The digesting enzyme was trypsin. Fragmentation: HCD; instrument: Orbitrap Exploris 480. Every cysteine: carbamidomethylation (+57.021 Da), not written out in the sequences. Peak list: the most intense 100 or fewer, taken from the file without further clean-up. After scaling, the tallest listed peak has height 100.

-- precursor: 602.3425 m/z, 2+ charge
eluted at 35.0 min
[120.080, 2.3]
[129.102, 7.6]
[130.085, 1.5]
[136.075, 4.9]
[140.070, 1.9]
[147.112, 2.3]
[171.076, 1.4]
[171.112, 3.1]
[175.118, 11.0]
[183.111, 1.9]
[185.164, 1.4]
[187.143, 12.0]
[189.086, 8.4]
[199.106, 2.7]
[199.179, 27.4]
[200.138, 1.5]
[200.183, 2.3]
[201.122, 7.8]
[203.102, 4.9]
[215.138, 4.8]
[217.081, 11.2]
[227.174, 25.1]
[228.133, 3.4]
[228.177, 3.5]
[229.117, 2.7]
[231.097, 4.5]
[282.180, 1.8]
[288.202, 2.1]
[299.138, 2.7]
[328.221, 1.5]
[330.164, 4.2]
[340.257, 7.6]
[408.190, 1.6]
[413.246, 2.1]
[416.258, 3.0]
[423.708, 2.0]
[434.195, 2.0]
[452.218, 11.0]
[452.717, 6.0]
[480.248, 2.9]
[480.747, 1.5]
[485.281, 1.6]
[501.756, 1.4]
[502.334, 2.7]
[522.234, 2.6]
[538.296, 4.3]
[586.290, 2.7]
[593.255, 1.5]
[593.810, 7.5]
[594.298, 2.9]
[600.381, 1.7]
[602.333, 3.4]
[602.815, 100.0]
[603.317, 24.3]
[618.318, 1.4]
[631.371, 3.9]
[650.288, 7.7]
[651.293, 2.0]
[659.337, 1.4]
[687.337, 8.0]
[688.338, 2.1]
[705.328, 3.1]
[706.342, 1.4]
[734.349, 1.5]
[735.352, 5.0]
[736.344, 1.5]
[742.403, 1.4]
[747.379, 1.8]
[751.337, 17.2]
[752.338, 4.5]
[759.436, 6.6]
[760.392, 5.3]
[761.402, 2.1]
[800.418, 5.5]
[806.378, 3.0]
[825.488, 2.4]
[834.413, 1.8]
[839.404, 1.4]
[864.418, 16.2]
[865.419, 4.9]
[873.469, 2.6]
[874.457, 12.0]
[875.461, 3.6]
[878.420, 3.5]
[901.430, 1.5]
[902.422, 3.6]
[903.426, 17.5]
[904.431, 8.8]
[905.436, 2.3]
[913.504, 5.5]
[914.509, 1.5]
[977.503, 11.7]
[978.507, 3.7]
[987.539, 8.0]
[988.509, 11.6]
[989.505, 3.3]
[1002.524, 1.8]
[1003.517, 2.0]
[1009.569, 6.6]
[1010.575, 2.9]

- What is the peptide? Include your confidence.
  LIILTGANM[Oxidation]GGK [99%]

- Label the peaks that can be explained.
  [(199.18, "a2"), (227.17, "b2"), (751.34, "y8"), (864.42, "y9"), (977.50, "y10"), (687.34, "y8-CH4SO"), (650.29, "y7"), (129.10, "y1-H2O"), (340.26, "b3"), (800.42, "y9-CH4SO"), (913.50, "y10-CH4SO"), (865.42, "y9 isotope"), (752.34, "y8 isotope"), (978.51, "y10 isotope"), (228.18, "b2 isotope"), (480.25, "y10-H2O(2+)"), (586.29, "y7-CH4SO"), (522.23, "y5"), (147.11, "y1"), (200.18, "a2 isotope"), (688.34, "y8-CH4SO isotope"), (423.71, "y9-H2O(2+)"), (651.29, "y7 isotope"), (408.19, "y4"), (480.75, "y10-H2O(2+) isotope"), (130.09, "y1-NH3"), (328.22, "int. ILT"), (914.51, "y10-CH4SO isotope")]

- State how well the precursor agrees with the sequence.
  The error is +1.0 ppm relative to the theoretical m/z of 602.3419.

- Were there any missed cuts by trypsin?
  None present.